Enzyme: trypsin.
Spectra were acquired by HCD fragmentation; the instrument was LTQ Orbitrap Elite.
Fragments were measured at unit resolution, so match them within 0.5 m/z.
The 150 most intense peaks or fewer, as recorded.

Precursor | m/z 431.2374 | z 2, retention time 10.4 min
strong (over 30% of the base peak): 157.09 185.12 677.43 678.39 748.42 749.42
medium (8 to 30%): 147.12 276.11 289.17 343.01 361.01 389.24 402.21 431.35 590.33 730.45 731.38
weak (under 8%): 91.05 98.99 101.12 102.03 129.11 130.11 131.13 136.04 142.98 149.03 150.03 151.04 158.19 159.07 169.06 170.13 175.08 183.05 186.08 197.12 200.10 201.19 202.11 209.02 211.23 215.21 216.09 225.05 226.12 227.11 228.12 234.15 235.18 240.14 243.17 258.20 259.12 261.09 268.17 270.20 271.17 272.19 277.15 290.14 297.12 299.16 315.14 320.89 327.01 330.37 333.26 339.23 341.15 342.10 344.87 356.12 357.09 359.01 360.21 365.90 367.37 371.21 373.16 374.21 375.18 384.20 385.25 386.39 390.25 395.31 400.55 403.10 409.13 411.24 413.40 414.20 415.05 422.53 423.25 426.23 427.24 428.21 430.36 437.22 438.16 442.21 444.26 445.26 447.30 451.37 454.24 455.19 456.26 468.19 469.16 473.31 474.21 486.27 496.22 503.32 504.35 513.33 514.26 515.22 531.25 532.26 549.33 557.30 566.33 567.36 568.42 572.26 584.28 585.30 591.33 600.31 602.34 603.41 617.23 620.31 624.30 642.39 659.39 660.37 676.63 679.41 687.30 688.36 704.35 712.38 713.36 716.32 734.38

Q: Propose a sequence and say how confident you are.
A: IASSNLEK, 0.99

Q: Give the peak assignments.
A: 129.11 -> y1-H2O | 147.12 -> y1 | 157.09 -> a2 | 185.12 -> b2 | 258.20 -> y2-H2O | 276.11 -> y2 | 389.24 -> y3 | 390.25 -> y3+i | 445.26 -> a5 | 455.19 -> b5-H2O | 473.31 -> b5 | 474.21 -> b5+i | 486.27 -> y4-NH3 | 503.32 -> y4 | 504.35 -> y4+i | 590.33 -> y5 | 591.33 -> y5+i | 659.39 -> y6-H2O | 677.43 -> y6 | 678.39 -> y6+i | 730.45 -> y7-H2O | 748.42 -> y7 | 749.42 -> y7+i

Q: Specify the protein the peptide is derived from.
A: Stage 0 sporulation protein A homolog (Ccel_1894, B8I399, Ruminiclostridium cellulolyticum), residues 73 to 80.